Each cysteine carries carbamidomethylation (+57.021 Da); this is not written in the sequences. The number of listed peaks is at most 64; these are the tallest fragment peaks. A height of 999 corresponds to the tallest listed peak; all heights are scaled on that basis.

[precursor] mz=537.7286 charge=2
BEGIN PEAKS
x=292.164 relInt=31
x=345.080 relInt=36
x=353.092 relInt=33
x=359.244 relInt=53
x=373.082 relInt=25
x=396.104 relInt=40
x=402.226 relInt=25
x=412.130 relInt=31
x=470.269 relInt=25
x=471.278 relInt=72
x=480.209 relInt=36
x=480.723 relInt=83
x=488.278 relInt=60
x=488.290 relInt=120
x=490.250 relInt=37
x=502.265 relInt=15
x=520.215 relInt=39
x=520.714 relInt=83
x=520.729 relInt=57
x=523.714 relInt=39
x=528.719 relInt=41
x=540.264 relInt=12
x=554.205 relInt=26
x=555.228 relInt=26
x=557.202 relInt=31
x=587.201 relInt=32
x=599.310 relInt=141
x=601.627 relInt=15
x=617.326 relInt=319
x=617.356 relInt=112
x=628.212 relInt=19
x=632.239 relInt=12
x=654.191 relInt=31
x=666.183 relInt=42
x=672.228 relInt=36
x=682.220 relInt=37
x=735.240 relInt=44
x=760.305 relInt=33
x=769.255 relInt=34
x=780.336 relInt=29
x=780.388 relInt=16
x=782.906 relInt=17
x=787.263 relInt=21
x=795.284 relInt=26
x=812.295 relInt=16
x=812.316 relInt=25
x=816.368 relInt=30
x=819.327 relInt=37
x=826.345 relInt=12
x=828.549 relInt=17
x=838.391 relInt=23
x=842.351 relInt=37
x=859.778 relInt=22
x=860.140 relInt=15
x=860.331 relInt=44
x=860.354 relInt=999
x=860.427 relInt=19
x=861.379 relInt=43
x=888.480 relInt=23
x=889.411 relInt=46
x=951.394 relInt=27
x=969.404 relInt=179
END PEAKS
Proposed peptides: {"DVY[Phospho]EEAIR": "99%"}
Modified residues: phosphorylation on Y3; Chemical formula: C43H68N11O19P; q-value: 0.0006; Protein's organism: Homo sapiens
Ion assignments: 359.244 (y3 +AIR), 488.278 (y4 +E), 617.326 (y5 +E), 860.354 (y6 +Y[Phospho]), 480.209 (y7++ +V), 787.263 (b6), 470.269 (y4-H2O), 599.310 (y5-H2O), 842.351 (y6-H2O), 769.255 (b6-H2O), 528.719 (precursor-H2O++), 373.082 (int(Y[Phospho]E))

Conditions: The biological material was derived from Homo sapiens. Protease: trypsin.